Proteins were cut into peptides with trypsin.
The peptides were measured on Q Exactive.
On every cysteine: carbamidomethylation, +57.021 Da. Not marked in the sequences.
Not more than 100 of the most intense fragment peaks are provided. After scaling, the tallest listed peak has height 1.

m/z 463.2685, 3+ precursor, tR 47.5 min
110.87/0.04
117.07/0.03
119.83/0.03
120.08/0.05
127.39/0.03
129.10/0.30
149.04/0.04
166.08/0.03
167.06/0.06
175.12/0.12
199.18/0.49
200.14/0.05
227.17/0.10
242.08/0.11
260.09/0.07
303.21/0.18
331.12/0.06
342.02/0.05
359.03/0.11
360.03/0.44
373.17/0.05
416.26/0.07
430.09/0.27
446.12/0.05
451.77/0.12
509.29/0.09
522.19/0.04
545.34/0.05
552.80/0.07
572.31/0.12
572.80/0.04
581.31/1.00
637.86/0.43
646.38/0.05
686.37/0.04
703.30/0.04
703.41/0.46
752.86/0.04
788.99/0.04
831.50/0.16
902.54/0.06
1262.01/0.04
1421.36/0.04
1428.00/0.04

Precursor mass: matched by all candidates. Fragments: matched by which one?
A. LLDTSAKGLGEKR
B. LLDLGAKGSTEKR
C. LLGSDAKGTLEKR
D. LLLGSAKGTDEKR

LLGSDAKGTLEKR (C).

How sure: near certain
Annotation:
y1+: 175.12
y2+: 303.21
y4+: 545.34
y5+: 646.38
y6+: 703.41
y7+: 831.50
y7++: 416.26
y8+: 902.54
y8++: 451.77
y9++: 509.29
y10++: 552.80
y11++: 581.31
y12++: 637.86
b2+: 227.17
y11-H2O++: 572.31
y11-NH3++: 572.80
a2+: 199.18
internal-AK: 200.14
internal-GSD-H2O: 242.08
internal-GSD: 260.09
internal-GSDA: 331.12
internal-LGSD: 373.17